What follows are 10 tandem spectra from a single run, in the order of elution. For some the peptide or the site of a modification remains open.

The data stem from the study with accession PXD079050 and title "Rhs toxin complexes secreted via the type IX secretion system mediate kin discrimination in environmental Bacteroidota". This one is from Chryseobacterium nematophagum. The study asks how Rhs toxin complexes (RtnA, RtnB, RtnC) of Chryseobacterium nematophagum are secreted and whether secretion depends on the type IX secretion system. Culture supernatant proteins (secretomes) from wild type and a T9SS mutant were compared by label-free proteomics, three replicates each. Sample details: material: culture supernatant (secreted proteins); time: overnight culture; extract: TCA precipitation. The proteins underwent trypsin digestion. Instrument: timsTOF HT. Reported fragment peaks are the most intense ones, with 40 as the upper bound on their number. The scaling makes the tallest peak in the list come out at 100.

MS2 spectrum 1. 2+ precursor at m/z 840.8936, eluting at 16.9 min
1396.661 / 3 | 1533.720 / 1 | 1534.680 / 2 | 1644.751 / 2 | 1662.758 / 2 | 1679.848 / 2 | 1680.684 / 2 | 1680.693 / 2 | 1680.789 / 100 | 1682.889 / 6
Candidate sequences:
1) FHKEEEKGDESFAK, possible, 60%
Peak assignments:
1396.661 → y12
1533.720 → y13
1534.680 → b13
1680.789 → precursor

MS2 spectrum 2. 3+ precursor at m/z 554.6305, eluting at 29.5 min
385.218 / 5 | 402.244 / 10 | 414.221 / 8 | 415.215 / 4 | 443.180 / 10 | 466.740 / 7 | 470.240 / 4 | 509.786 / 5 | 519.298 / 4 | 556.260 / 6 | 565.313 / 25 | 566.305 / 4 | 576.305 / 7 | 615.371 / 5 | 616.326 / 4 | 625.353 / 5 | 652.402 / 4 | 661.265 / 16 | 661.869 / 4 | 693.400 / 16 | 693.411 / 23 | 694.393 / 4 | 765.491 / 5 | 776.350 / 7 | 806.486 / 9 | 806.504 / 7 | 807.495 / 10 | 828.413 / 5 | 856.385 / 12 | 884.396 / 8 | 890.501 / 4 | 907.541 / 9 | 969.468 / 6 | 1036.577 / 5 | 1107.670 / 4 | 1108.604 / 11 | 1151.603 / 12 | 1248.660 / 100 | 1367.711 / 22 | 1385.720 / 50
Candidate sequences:
1) IYHPDETLKYNIR, confident, 99%
Error: +7.4 ppm; Cleavages seen: 9 of 12; Organism: Chryseobacterium nematophagum
Peak assignments:
385.218 → y3-NH3
402.244 → y3
414.221 → b3
443.180 → int PDET
509.786 → y8-H2O(2+)
556.260 → int PDETL
565.313 → y4
576.305 → y9(2+)
616.326 → y10-NH3(2+)
693.400 → y5
806.486 → y6
807.495 → y6 13C
856.385 → b7
890.501 → y7-NH3
907.541 → y7
969.468 → b8
1036.577 → y8
1151.603 → y9
1248.660 → y10
1367.711 → y11-H2O
1385.720 → y11

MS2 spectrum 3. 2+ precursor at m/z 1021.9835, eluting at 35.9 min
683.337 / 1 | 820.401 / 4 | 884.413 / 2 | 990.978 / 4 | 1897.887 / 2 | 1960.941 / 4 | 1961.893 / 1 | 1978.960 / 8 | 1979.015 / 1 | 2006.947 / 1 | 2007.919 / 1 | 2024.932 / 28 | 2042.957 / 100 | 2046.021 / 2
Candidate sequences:
1) QFM[+15.9949]TSEQLLEHWQGHR, possible, 60%
Peak assignments:
683.337 → y5
820.401 → y6
884.413 → y14(2+)
1897.887 → y15-NH3
2042.957 → precursor

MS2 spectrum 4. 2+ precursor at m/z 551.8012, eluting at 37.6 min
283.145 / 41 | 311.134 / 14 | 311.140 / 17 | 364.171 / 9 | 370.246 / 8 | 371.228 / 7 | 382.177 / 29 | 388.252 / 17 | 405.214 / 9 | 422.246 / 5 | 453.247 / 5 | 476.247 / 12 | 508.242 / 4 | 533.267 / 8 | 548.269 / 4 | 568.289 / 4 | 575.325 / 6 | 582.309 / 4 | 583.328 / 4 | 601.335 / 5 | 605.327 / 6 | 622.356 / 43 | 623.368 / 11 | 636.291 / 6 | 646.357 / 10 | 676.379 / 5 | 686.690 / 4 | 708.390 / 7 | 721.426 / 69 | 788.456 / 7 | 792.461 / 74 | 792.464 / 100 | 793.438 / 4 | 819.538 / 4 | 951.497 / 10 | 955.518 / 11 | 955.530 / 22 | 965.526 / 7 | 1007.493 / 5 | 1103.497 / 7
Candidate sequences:
1) FYAVAYQLK, confident, 99%
Error: +1.8 ppm; Cleavages seen: 5 of 8
Peak assignments:
283.145 → a2
311.140 → b2
370.246 → y3-H2O
371.228 → y3-NH3
382.177 → b3
388.252 → y3
405.214 → int YQL
605.327 → y5-NH3
622.356 → y5
721.426 → y6
792.461 → y7
955.530 → y8

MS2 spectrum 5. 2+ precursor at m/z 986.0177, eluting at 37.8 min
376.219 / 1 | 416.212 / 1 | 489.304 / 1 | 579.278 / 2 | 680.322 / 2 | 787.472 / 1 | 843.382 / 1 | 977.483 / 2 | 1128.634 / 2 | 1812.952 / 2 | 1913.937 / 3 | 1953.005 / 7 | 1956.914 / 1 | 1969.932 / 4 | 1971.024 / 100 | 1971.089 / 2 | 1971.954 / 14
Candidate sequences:
1) GTKEYTYNNLGQLITQK, probable, 90%
Error: +5.0 ppm; Cleavages seen: 8 of 16; Organism: Chryseobacterium nematophagum
Peak assignments:
376.219 → y3
416.212 → b4
489.304 → y4
579.278 → b5
680.322 → b6
787.472 → y7
843.382 → b7
977.483 → precursor-NH3(2+)
1128.634 → y10
1812.952 → y15
1971.024 → precursor

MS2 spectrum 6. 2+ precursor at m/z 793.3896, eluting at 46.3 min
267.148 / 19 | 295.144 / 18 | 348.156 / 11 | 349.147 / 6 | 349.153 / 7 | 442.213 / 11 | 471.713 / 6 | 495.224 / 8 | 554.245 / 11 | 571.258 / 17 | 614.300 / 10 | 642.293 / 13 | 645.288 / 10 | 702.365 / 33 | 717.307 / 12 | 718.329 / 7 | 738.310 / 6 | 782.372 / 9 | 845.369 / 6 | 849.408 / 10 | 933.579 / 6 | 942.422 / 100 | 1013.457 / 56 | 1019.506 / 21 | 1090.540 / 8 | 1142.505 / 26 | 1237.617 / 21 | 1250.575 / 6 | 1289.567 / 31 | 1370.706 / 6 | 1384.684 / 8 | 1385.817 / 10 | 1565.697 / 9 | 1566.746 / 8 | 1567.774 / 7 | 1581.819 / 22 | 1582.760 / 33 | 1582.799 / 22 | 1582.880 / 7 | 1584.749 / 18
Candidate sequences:
1) NSFFAGLM[+15.9949]PSEIEK, probable, 90%
Error: +9.6 ppm; Cleavages seen: 6 of 13
Peak assignments:
349.153 → b3
702.365 → y6
849.408 → y7
1019.506 → y9
1090.540 → y10
1237.617 → y11
1384.684 → y12
Another precursor seems to contribute: FFFEAPQYYDEK, 2+, precursor 792.36. Ions: b2 295.144, b3 442.213, y4 554.245, b4 571.258, b5 642.293, y5 717.307, y6 845.369, y7 942.422, y8 1013.457, y9 1142.505, y10 1289.567

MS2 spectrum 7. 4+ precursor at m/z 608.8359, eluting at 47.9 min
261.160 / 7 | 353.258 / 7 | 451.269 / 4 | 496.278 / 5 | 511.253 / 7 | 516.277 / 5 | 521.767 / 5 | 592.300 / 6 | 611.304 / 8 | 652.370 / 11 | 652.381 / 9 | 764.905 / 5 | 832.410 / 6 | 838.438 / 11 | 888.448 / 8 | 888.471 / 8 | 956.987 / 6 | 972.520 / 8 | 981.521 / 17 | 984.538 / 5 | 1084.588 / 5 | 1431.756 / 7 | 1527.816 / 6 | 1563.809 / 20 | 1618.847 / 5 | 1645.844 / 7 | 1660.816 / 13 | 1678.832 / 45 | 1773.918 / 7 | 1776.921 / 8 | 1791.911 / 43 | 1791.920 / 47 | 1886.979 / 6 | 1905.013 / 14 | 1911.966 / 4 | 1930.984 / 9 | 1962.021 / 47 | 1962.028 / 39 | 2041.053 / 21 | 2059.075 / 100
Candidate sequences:
1) FLLPGIIDDQVHFREPGLTHK, confident, 99%
Error: +5.5 ppm; Cleavages seen: 10 of 20
Peak assignments:
261.160 → b2
496.278 → int PGIID
611.304 → int PGIIDD
652.381 → y6
972.520 → y17-H2O(2+)
981.521 → y17(2+)
984.538 → b9
1084.588 → y9
1431.756 → y12-NH3
1563.809 → y13
1660.816 → y14-H2O
1678.832 → y14
1773.918 → y15-H2O
1791.911 → y15
1886.979 → y16-H2O
1905.013 → y16
1962.021 → y17
2041.053 → y18-H2O
2059.075 → y18

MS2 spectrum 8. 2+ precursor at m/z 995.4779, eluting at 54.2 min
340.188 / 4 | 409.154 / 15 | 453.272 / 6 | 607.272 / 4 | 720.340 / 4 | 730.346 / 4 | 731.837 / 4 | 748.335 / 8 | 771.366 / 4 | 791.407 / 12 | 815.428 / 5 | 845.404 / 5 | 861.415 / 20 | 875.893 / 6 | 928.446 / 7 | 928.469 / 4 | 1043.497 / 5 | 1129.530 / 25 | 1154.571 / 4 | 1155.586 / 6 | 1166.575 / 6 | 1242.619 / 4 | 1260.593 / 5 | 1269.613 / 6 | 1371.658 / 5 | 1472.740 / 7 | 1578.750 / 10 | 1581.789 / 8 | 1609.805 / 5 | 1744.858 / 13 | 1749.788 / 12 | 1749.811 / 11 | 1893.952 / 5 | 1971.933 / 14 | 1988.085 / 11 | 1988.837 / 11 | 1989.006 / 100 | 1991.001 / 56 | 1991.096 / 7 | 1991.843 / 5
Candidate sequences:
1) NMYPLEIPEQNGFFYK, probable, 90%
Error: +3.5 ppm; Cleavages seen: 5 of 15
Peak assignments:
340.188 → int PLE
409.154 → b3
453.272 → int PLEI
720.340 → a6
748.335 → b6
791.407 → y13(2+)
861.415 → b7
1129.530 → y9
1242.619 → y10
1371.658 → y11
1581.789 → y13
1744.858 → y14

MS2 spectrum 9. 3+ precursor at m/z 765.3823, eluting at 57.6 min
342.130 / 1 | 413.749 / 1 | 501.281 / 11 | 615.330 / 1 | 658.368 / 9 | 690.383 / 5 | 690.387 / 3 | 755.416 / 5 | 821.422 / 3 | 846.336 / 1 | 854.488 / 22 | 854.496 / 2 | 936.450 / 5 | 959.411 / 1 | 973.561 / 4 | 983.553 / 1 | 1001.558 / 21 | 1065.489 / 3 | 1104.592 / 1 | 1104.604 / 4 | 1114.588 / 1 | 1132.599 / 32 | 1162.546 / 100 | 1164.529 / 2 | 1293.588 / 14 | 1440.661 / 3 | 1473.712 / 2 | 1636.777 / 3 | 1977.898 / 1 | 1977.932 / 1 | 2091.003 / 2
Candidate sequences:
1) FGRPTVPVFMPEDMPFEIGK, confident, 99%
Error: -1.1 ppm; Cleavages seen: 11 of 19
Peak assignments:
342.130 → int PED
501.281 → b9(2+)
615.330 → b11(2+)
658.368 → b6
690.383 → y6
755.416 → b7
821.422 → y7
854.488 → b8
936.450 → y8
973.561 → a9
983.553 → b9-H2O
1001.558 → b9
1065.489 → y9
1104.604 → a10
1114.588 → b10-H2O
1132.599 → b10
1162.546 → y10
1293.588 → y11
1440.661 → y12
1473.712 → b13
1636.777 → y14
1977.932 → b17
2091.003 → b18

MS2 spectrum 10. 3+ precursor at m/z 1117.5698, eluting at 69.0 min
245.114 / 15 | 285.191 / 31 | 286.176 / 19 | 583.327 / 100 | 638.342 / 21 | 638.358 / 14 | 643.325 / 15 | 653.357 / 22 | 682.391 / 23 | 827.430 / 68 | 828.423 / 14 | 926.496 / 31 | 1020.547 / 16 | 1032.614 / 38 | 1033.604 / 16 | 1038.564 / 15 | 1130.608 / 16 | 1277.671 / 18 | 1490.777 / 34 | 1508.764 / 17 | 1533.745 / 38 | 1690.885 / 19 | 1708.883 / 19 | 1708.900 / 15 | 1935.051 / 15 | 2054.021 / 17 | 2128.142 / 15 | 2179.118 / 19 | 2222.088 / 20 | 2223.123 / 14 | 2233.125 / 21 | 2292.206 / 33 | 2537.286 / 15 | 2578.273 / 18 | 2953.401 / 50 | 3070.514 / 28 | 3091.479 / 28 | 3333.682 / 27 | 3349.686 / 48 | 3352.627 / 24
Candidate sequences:
1) VNSIENIADDLLSNSM[+15.9949]VELFESQDAINIIK, possible, 60%
Peak assignments:
1130.608 → y10
1277.671 → y11
2054.021 → y18
3091.479 → b28